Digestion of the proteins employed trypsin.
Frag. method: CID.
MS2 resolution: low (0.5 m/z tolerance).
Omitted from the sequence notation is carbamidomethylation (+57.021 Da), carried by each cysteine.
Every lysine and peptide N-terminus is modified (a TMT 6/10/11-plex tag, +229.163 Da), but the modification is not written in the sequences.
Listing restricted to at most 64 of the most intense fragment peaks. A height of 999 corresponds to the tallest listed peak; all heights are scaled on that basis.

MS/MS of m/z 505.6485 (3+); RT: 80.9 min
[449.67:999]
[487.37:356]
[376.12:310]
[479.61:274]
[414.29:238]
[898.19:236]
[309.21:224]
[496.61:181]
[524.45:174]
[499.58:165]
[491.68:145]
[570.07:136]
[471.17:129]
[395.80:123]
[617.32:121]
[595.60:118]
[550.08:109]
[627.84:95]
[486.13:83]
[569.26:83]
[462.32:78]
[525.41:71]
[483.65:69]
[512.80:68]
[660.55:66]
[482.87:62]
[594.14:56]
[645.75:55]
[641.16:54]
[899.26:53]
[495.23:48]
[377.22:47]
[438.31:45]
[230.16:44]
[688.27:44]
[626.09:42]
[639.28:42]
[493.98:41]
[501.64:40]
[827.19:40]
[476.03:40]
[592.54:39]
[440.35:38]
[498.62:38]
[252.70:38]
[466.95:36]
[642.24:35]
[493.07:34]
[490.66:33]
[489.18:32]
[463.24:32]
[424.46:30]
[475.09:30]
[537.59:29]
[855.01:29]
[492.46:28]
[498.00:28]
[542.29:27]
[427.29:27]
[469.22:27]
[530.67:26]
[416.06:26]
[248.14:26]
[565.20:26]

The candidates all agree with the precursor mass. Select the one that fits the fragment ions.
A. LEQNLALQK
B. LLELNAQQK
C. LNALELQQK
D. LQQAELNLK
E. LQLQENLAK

(A)
Count the b and y ions that match: 7 for A, 3 for B, 4 for C, 3 for D and 2 for E.

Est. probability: 0.90
Explained peaks: 309.21 y3++, 376.12 y1, 377.22 y1 13C, 414.29 b5++, 449.67 b6++, 486.13 y2-H2O, 499.58 parent-H2O+++, 570.07 b8++, 617.32 y3, 688.27 y4